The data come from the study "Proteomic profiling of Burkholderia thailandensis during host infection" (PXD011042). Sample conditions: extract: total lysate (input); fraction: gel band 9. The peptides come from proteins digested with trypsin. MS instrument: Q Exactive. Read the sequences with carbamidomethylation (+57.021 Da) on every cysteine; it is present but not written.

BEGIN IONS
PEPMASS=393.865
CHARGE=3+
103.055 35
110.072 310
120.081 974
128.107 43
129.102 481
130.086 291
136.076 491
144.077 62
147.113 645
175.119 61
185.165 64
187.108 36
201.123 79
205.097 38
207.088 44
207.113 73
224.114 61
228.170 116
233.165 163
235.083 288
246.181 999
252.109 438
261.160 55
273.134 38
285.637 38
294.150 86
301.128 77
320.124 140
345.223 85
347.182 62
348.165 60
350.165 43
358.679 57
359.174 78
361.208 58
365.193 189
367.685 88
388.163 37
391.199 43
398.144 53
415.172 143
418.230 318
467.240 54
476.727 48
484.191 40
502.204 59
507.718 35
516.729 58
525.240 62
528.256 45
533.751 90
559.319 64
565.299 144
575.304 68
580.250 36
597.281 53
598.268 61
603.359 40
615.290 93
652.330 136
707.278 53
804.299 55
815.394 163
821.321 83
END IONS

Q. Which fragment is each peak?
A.
* 147.113 = y_1
* 246.181 = y_2
* 361.208 = y_3
* 418.230 = y_4
* 565.299 = y_5
* 652.330 = y_6
* 815.394 = y_7
* 476.727 = y_8 2+
* 533.751 = y_9 2+
* 365.193 = b_3
* 528.256 = b_4
* 615.290 = b_5
* 129.102 = y_1-H2O
* 130.086 = y_1-NH3
* 228.170 = y_2-H2O
* 525.240 = y_9-NH3 2+
* 347.182 = b_3-H2O
* 348.165 = b_3-NH3
* 597.281 = b_5-H2O
* 598.268 = b_5-NH3
* 205.097 = int. FG
* 224.114 = int. NH-CO
* 252.109 = int. NH
* 273.134 = int. HY-CO
* 301.128 = int. HY
* 320.124 = int. FGD
* 388.163 = int. HYS
* 415.172 = int. NHY
* 502.204 = int. NHYS
* 110.072 = immonium H
* 120.081 = immonium F
* 136.076 = immonium Y

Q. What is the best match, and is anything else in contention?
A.
* LNHYSFGDVK (firm, 99%)

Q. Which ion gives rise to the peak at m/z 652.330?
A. The ion observed at m/z 652.330 is y_6. It represents the last 6 residues (SFGDVK), charge 1+.

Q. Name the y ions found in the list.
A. y1, y2, y3, y4, y5, y6, y7, y8 and y9.

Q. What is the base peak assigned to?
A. The ion observed at m/z 246.181 is y_2. It represents the last 2 residues (VK), charge 1+.

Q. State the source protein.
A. Alkyl hydroperoxide reductase C (C7S16_1087, A0AAW9CZJ1, Burkholderia thailandensis), residues 102 to 111.